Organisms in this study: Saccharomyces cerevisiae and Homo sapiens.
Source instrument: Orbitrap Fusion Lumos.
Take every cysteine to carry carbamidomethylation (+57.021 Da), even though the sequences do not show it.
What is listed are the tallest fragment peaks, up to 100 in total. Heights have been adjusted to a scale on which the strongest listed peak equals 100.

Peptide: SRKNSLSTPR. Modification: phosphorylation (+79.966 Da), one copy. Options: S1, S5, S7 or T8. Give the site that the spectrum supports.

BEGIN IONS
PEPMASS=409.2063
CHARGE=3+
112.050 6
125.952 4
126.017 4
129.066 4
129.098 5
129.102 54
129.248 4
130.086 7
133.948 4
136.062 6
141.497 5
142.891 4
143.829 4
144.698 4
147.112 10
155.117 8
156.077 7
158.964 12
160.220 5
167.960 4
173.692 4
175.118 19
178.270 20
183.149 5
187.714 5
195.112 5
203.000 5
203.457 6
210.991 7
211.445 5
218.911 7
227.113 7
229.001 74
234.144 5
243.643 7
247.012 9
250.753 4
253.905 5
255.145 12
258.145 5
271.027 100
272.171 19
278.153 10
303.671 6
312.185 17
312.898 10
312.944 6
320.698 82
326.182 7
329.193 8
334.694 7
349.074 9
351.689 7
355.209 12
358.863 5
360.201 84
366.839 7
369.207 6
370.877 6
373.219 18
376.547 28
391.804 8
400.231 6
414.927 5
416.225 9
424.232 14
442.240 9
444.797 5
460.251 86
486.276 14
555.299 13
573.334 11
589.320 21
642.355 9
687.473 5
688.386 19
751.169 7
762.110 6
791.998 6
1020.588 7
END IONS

The modified residue is S5: SRKNS(+79.97)LSTPR. Placement on S5 fits y4 at 460.251 and y5 at 573.334; placement on S7 does not. y3 at 373.219, y4 at 460.251 and y5 at 573.334: consistent with S5, not with T8. A modification at S5 accounts for b4^2 at 243.643 and b4 at 486.276, whereas one at S1 does not.

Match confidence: 99%
Ions assigned: 175.118: y1 | 272.171: y2 | 373.219: y3 | 460.251: y4 | 573.334: y5 | 486.276: b4 | 243.643: b4^2 | 255.145: y2-17 | 442.240: y4-18 | 642.355: y6-98 | 227.113: b2-17 | 355.209: b3-17 | 555.299: b5-98 | 278.153: b5-98^2 | 334.694: b6-98^2 | 376.547: precursor-98^3